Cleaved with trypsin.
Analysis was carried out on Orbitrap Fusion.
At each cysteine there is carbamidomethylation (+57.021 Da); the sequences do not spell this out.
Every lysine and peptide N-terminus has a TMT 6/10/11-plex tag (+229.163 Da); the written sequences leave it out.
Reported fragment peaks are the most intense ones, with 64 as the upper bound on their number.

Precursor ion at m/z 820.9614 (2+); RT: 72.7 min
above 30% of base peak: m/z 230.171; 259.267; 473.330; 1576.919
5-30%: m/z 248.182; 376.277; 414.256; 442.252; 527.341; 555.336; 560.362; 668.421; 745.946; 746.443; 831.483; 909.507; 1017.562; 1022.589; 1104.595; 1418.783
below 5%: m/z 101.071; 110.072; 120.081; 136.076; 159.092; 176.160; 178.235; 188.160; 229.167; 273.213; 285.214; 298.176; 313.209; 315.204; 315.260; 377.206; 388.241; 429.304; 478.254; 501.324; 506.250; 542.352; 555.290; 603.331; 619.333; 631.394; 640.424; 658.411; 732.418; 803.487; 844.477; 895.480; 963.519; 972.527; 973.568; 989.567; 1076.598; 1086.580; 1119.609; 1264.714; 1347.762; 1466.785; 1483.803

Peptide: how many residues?
A total of 9 residues.

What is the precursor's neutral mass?
The value is 1639.908 Da, the product of (m/z − 1.00728) and 2.

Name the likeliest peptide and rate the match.
M(ox)EILYWSPK (prob. 99%)

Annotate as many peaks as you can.
136.08 imm. Y
159.09 imm. W
230.17 whole tag
376.28 y1
377.21 b1
442.25 b2-CH4SO
473.33 y2
478.25 a2
506.25 b2
542.35 y3-H2O
555.34 b3-CH4SO
560.36 y3
619.33 b3
668.42 b4-CH4SO
732.42 b4
746.44 y4
831.48 b5-CH4SO
895.48 b5
909.51 y5
1017.56 b6-CH4SO
1022.59 y6
1104.60 b7-CH4SO
1264.71 y8

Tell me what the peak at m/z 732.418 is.
The ion b4 gives the peak at m/z 732.418; it corresponds to the first 4 residues (MEIL), charge 1+.

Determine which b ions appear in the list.
b1, b2, b3, b4 and b5.

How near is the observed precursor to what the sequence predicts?
Compared with the calculated m/z (820.9597), the error amounts to +2.0 ppm.